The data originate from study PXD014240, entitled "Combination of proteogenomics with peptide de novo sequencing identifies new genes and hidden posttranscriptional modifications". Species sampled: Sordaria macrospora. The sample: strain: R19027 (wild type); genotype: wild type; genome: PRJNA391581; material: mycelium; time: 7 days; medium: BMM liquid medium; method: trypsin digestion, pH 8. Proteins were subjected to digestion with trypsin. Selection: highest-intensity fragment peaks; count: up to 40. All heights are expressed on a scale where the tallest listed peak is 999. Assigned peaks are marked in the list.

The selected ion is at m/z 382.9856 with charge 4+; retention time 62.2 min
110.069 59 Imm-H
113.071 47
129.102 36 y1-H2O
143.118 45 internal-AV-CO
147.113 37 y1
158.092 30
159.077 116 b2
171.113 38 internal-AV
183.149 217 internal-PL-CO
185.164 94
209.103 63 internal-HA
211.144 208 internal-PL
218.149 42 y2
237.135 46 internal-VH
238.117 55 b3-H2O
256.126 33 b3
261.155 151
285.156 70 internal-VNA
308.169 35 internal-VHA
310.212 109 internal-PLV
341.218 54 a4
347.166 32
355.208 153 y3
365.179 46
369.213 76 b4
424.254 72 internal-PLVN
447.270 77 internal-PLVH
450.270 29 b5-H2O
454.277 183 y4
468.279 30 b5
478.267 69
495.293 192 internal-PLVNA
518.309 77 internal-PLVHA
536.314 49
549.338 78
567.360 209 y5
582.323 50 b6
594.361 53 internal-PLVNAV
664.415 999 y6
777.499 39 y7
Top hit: ASPLVNAVIPLVHAK [0.99]
Matched intensity: 85%
Backbone bonds with an ion: 12 of 14
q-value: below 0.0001
Protein: arginine--tRNA ligase (SMACR_08028, A0A8S8ZRE2)
Observed mass: 1527.913 Da
Residues the ladder does not order: A1-S2, A7-V8